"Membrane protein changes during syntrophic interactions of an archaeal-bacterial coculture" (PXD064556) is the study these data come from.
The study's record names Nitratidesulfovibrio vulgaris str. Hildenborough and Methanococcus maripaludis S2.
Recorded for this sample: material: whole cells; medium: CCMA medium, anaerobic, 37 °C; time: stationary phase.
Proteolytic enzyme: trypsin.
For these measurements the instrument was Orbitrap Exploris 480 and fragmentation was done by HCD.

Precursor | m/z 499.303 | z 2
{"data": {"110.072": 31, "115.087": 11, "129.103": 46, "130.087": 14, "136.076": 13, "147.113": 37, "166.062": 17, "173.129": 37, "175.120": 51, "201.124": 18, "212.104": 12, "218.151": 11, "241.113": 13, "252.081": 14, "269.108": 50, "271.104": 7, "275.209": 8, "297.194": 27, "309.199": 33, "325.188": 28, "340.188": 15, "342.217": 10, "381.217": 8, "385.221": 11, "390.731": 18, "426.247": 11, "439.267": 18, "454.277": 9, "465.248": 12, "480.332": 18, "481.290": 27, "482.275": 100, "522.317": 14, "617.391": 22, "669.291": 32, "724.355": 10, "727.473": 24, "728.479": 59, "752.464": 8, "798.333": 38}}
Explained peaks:
m/z 110.07: immonium H
m/z 129.10: y1-H2O+
m/z 130.09: y1-NH3+
m/z 136.08: immonium Y
m/z 147.11: y1+
m/z 201.12: y2-NH3+
m/z 218.15: y2+
m/z 309.20: b5++
m/z 381.22: y3+
m/z 390.73: b6++
m/z 426.25: b7++
m/z 480.33: b4+
m/z 617.39: b5+
Best match: RIPIHYAK
Certainty: fairly high, 95%
Not ruled out: n/a
PTMs: none
Chemical formula: C47H76N14O10
Matched intensity: 30%
From protein: Protein translocase subunit SecY (secY, Q72CG0)
Order taken from the database: R1-I4